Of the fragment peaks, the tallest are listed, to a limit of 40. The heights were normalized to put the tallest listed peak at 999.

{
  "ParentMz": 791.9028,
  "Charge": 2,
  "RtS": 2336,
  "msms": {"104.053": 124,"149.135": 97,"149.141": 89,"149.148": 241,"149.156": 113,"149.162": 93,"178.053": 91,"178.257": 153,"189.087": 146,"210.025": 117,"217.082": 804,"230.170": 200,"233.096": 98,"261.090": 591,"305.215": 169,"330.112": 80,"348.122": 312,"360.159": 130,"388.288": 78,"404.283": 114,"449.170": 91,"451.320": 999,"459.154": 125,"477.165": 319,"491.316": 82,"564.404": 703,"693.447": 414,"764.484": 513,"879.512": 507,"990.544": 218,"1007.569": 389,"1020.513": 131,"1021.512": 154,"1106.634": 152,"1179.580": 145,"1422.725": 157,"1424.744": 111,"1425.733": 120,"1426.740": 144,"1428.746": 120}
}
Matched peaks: 451.320: y1 +K[TMTpro], 564.404: y2 +L, 693.447: y3 +E, 764.484: y4 +A, 879.512: y5 +D, 1007.569: y6 +Q, 1106.634: y7 +V, 217.082: b2 +SE, 348.122: b3 +M, 477.165: b4 +E, 990.544: y6-NH3, 330.112: b3-H2O, 459.154: b4-H2O, 189.087: a2, 449.170: a4, 233.096: internal EM-CO, 261.090: internal EM, 360.159: internal MEV, 104.053: Imm-M, 305.215: whole tag
ID: SEMEVQDAELK[TMTpro], firm
Precursor mass error: +1.9 ppm
Share of listed intensity explained: 73%
Neutral mass: 1581.791 Da

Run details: The sample was sourced from Mus musculus. Experimental condition: material: heart. The digesting enzyme was trypsin. Fragmentation: HCD; instrument: Orbitrap Fusion Lumos.